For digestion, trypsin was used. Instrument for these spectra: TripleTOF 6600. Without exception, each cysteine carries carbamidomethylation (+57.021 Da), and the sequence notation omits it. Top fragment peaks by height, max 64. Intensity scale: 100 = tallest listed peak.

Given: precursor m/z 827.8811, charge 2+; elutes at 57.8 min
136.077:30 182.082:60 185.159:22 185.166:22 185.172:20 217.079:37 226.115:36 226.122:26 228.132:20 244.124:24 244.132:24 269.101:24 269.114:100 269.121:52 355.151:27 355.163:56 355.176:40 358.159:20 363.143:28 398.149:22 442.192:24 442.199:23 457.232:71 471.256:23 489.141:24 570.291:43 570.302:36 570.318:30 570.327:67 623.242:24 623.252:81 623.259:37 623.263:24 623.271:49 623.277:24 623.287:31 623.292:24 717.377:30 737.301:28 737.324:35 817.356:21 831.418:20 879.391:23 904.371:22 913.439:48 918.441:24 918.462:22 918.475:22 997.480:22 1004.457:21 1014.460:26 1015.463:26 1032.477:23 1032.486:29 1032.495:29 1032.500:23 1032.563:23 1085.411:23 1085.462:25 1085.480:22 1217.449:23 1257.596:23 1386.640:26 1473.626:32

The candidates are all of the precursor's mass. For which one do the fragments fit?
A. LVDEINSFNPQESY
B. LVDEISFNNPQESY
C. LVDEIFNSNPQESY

The peptide is LVDEIFNSNPQESY (C). b and y ion matches: 12 for A, 12 for B and 14 for C.

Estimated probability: 99%
Annotated peaks:
ion	m/z
y1	182.082
y2	269.114
y3	398.149
y5	623.271
y6	737.301
y9	1085.462
b4	457.232
b5	570.318
b6	717.377
b7	831.418
b8	918.462
b9	1032.500
b11	1257.596
b12	1386.640
b9-NH3	1015.463
a2	185.166
int PQE	355.163
int DEI	358.159
int PQES	442.192
immonium Y	136.077